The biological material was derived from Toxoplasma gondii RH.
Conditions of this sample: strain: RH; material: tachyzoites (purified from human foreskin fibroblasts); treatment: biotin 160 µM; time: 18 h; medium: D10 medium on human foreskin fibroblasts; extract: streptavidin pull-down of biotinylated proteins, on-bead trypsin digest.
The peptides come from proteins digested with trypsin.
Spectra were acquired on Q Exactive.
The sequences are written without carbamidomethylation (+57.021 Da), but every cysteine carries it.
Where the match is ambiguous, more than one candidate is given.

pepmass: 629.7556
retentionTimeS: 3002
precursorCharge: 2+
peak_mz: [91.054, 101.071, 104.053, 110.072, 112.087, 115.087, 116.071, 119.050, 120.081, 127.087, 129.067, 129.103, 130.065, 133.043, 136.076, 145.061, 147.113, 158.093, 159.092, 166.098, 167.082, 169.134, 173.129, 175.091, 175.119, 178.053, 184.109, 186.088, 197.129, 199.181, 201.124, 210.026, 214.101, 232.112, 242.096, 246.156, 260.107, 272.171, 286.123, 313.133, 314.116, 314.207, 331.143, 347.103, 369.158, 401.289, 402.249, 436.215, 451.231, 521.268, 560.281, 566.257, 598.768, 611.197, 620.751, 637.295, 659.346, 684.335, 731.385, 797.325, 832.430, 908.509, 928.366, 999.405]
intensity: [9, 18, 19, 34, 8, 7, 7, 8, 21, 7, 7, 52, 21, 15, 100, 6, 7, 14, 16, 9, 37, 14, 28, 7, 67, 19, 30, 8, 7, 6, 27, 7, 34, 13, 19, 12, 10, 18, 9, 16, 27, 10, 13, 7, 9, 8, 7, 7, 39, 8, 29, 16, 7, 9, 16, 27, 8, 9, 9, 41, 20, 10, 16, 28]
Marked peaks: 175.12 y1, 451.23 y3, 566.26 y4, 637.30 y5, 797.33 y6, 928.37 y7, 999.41 y8, 260.11 b2, 331.14 b3, 158.09 y1-NH3, 242.10 b2-H2O, 313.13 b3-H2O, 314.12 b3-NH3, 101.07 a1, 232.11 a2, 620.75 prec-H2O++, 347.10 internal-CAD, 104.05 M immonium, 112.09 R-NH3 immonium, 120.08 F immonium, 133.04 C(cam) immonium
Hits:
1) QMAMCADFER (prob. 0.99)
Formula: C50H79N15O17S3; Monoisotopic mass: 1257.4940 Da; Mass error: +2.1 ppm; Bond coverage: 7 of 9; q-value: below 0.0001; Protein: aspartate--tRNA ligase (BN1205_046930, V4ZGI5); Residues: 523-532; Taxon: Toxoplasma gondii